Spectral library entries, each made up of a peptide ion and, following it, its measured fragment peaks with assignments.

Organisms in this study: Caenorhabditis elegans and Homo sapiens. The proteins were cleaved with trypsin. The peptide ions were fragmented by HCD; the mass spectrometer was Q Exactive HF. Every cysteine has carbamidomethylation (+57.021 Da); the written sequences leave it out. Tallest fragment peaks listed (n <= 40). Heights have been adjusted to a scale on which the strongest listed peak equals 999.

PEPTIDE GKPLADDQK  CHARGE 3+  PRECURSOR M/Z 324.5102
70.066 388 imm P
72.081 262
74.061 136 y1++
84.045 193 imm Q-NH3
84.081 691 imm K-NH3
86.097 997 imm L/I
88.040 542 imm D
101.071 179 imm Q
110.072 153
115.087 304
129.102 999 y1-H2O+
130.086 214 y1-NH3+
145.097 169
147.113 383 y1+
159.077 103
175.119 551
183.150 327
184.637 486
185.056 541
186.124 273 b2+
187.072 88
197.644 200
201.124 111
203.066 328
211.144 191
231.062 211
237.160 209
240.134 99
254.186 97
257.161 201 y2-H2O+
258.144 504 y2-NH3+
275.171 216 y2+
286.151 135
304.161 599
367.234 163
379.234 235 b4-NH3+
390.197 131 y3+
396.261 204 b4+
417.246 464
505.224 234 y4+
Confidence: almost certain

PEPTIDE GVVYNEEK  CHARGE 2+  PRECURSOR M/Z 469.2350
70.066 108
72.081 650 imm V
74.061 46
84.081 92 imm K-NH3
86.097 243
101.071 48
102.055 68 imm E
104.053 55
110.072 64
120.081 45
129.102 999 a2+
130.087 85 y1-NH3+
133.043 83
136.076 159 imm Y
147.113 135 y1+
157.097 316 b2+
168.175 158
175.120 138
184.170 210
185.165 46
187.144 54
235.144 109
239.113 47
244.093 80 internal NE
244.166 57
258.146 101 y2-H2O+
276.064 55
276.155 112 y2+
278.113 72 internal YN
304.161 158
328.185 203
373.136 53 internal NEE
387.188 80 y3-H2O+
405.199 47 y3+
407.156 52 internal YNE
419.240 58
519.242 164 y4+
661.312 53
682.306 260 y5+
781.374 186 y6+
Confidence: almost certain

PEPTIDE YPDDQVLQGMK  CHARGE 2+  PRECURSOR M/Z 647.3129
101.072 68 imm Q
102.055 47
104.053 58 imm M
110.072 173
120.081 153
129.102 221 y1-H2O+
130.087 160 y1-NH3+
136.076 999 imm Y
147.044 63
147.113 292 y1+
173.128 47
175.119 78
181.097 180
185.092 93 internal PD-CO
201.123 91
213.087 136 internal PD
221.128 57
228.135 46 internal QV
233.129 106 a2+
243.095 149
244.093 69 internal DQ
261.124 47 b2+
275.101 85
278.153 48 y2+
292.129 416
328.114 128 internal PDD
335.174 158 y3+
356.179 250
359.119 60 internal DDQ
446.208 70 y4-NH3+
456.174 92 internal PDDQ
463.234 109 y4+
555.239 59 internal PDDQV
565.779 184 y10++
576.318 159 y5+
675.386 89 y6+
803.445 49 y7+
918.479 91 y8+
1033.498 199 y9+
1130.554 70 y10+
Confidence: almost certain

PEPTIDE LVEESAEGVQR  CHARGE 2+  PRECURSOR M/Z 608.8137
84.081 70
86.097 479 imm L/I
102.055 68 imm E
110.072 285
120.081 219
129.102 123
130.086 67
147.113 122
173.129 102
175.119 145 y1+
182.128 76
183.113 146
185.165 999 a2+
187.108 97
200.140 135
201.124 144 internal VE-CO
213.160 410 b2+
216.098 108
223.155 238
229.118 74 internal VE
251.150 278
259.093 64 internal EE
294.149 71
303.178 62 y2+
304.177 119
305.180 129
322.187 231
323.191 241
328.114 67
342.203 65 b3+
394.264 123
421.255 192
422.258 449
459.267 309 y4+
588.309 168 y5+
659.345 156 y6+
746.382 300 y7+
875.422 271 y8+
986.454 92 y9-H2O+
1004.467 657 y9+
Confidence: almost certain